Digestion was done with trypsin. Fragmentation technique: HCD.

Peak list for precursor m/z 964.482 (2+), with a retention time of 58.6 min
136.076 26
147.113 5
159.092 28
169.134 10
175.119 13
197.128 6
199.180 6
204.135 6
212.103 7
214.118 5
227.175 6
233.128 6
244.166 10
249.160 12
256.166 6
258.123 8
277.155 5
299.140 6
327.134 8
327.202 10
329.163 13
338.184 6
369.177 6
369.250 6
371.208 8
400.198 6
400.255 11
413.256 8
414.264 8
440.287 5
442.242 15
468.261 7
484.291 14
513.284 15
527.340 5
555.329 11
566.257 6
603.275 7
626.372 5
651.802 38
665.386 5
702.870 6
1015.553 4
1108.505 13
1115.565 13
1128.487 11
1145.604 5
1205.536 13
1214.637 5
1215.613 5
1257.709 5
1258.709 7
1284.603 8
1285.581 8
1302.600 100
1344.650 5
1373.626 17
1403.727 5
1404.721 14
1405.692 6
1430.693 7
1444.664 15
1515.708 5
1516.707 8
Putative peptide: LIWAAAPPGVEQEEFDR - 99%
Monoisotopic mass: 1926.9476 Da
Matched intensity: 57%
Peak assignments:
immonium W 159.092
y1 175.119
a2 199.180
int(AAA) 214.118
b2 227.175
int(WA) 258.123
int(WAA) 329.163
int(IWA) 371.208
int(WAAA) 400.198
b3 413.256
int(IWAA) 442.242
b4 484.291
b5 555.329
y4 566.257
y10(2+) 603.275
b6 626.372
y11(2+) 651.802
y9 1108.505
y10 1205.536
y11-18 1284.603
y11-17 1285.581
y11 1302.600
y12 1373.626
y13 1444.664
y14 1515.708
y14 13C 1516.707